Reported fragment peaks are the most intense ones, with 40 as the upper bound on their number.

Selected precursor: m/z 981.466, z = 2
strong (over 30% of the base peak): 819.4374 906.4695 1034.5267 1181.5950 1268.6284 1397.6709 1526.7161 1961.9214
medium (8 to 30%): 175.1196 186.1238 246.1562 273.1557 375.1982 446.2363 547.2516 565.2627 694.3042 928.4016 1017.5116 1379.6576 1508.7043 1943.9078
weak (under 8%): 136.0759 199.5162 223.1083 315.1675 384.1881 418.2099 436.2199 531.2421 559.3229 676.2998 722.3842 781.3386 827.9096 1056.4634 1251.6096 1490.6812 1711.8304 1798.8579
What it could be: {"YSGKEESFQSPYLAEAR": "99%"}
PTMs: none; Molecular formula: C87H128N22O30; Precursor neutral mass: 1960.917 Da
Matched peaks: [(136.0759, "immonium Y"), (175.1196, "y1+"), (186.1238, "GK internal"), (223.1083, "a2+"), (246.1562, "y2+"), (273.1557, "SGK internal"), (315.1675, "GKE internal"), (375.1982, "y3+"), (418.2099, "b4-H2O+"), (436.2199, "b4+"), (446.2363, "y4+"), (547.2516, "b5-H2O+"), (559.3229, "y5+"), (565.2627, "b5+"), (676.2998, "b6-H2O+"), (694.3042, "b6+"), (722.3842, "y6+"), (781.3386, "b7+"), (819.4374, "y7+"), (827.9096, "y14++"), (906.4695, "y8+"), (928.4016, "b8+"), (1034.5267, "y9+"), (1056.4634, "b9+"), (1181.5950, "y10+"), (1251.6096, "y11-NH3+"), (1268.6284, "y11+"), (1379.6576, "y12-H2O+"), (1397.6709, "y12+"), (1508.7043, "y13-H2O+"), (1526.7161, "y13+"), (1711.8304, "y15+"), (1798.8579, "y16+"), (1961.9214, "precursor+")]

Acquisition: Sample details: organism: Treponema phagedenis; material: cell pellet. Digestion protease: trypsin. Source instrument: Q Exactive.